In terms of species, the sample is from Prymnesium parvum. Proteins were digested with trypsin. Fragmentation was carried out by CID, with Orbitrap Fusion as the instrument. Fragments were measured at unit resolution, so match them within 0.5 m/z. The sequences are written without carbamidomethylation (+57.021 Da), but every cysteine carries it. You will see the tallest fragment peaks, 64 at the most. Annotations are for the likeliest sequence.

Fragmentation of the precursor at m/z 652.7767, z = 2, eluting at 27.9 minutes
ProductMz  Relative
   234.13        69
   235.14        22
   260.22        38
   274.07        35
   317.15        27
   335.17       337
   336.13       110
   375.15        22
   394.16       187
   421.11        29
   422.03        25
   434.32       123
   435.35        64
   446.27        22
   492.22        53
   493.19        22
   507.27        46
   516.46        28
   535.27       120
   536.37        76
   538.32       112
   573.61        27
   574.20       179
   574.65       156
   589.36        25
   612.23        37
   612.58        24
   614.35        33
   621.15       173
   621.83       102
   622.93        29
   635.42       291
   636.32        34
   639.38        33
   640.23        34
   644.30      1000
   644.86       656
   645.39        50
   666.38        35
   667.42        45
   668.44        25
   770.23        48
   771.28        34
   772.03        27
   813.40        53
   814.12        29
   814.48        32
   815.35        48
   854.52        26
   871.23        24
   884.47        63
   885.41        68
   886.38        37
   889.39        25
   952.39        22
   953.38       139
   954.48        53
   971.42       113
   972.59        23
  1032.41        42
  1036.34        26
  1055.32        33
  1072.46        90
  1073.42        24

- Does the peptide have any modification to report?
  Yes. To be listed: oxidation on M4 and oxidation on M6.

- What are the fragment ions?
  335.17,y3
574.20,y10²⁺
621.15,b6-H2O
953.38,b9-NH3
434.32,y4
535.27,y5
234.13,y2
884.47,y8
954.48,b9-NH3 iso1
813.40,y7
492.22,b5
770.23,b7
666.38,y6
274.07,b3
421.11,b4
317.15,y3-H2O
871.23,b8
952.39,b9-H2O
493.19,b5 iso1

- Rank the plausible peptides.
  GTDM[+15.9949]AM[+15.9949]MTVTSK
Match confidence: very high, 98%

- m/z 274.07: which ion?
  The peak at m/z 274.07 comes from b3, that is, the first 3 residues (GTD), charge 1+.

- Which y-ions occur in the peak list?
  y2, y3, y4, y5, y6, y7, y8 and y10.